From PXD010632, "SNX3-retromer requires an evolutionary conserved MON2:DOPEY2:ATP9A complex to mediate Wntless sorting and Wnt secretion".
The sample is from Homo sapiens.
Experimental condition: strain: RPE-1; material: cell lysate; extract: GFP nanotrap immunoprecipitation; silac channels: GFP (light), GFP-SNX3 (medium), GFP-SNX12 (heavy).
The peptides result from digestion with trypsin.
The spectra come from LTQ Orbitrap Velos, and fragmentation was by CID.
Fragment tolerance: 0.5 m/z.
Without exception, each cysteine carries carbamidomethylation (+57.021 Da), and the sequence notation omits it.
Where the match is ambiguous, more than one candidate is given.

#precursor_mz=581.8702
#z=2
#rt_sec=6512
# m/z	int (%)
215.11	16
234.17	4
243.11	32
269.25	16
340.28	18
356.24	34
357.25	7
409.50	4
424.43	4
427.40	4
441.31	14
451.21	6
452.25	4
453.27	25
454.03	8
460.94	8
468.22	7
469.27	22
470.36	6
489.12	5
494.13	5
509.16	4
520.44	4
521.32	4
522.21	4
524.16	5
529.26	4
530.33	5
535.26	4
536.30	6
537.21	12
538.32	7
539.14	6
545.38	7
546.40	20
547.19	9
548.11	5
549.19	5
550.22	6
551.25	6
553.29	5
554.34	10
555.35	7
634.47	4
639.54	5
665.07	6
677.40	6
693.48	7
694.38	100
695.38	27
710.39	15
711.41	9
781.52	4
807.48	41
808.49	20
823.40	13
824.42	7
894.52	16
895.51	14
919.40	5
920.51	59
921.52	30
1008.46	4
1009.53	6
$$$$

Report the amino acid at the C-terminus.
Lysine (K)

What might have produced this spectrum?
1. LELLLQIANK[Label:13C(6)15N(2)], 99%

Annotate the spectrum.
ion	m/z
y2 +NK[Label:13C(6)15N(2)]	269.25
y3 +A	340.28
y4 +I	453.27
y6 +LQ	694.38
y7 +L	807.48
y8 +L	920.51
b2 +LE	243.11
b3 +L	356.24
b4 +L	469.27
b6 +LQ	710.39
b7 +I	823.40
b8 +A	894.52
y6-NH3	677.40
b4-H2O	451.21
b6-NH3	693.48
a2	215.11
a4	441.31
a5	554.34
b3 M+1	357.25
b4 M+1	470.36
y6 M+1	695.38
b6 M+1	711.41
y7 M+1	808.49
b7 M+1	824.42
y8 M+1	921.52